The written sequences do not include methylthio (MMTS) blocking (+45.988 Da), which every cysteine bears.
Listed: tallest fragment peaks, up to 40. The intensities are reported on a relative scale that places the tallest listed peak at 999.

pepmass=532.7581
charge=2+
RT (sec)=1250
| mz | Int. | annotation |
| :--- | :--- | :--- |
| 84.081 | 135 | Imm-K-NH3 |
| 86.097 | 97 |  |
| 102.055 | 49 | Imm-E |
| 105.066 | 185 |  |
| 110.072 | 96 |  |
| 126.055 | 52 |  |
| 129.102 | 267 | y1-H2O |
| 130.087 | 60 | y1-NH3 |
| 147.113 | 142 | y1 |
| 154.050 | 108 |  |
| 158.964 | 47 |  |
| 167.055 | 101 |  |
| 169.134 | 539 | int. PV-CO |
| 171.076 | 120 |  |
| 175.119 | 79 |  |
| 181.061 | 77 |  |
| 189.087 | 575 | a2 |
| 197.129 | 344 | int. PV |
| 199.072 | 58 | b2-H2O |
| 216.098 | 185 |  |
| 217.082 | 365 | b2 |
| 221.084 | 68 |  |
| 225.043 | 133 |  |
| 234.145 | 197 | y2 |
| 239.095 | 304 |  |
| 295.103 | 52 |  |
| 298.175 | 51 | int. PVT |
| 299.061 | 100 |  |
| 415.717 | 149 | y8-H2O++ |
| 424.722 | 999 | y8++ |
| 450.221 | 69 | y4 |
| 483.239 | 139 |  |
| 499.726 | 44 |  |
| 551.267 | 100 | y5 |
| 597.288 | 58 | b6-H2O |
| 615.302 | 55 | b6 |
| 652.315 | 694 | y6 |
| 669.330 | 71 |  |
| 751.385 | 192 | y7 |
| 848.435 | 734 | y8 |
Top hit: SQ(+0.98)PVTTSESK (confident)
Modified residues: deamidation on Q2
Molecular formula: C43H73N11O20
Theoretical neutral mass: 1063.5033 Da
Mass error: -1.6 ppm
Intensity explained: 74%
Bonds covered: 7 of 9
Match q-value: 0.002
Order taken from the database: S1-Q2, S7-E8

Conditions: Source organism: Homo sapiens. Conditions of this sample: strain: HEK293T; material: cells (anti-FLAG immunoprecipitate); time: 48 h after transfection. For digestion, trypsin was used. Acquisition details: instrument Q Exactive, fragmentation HCD.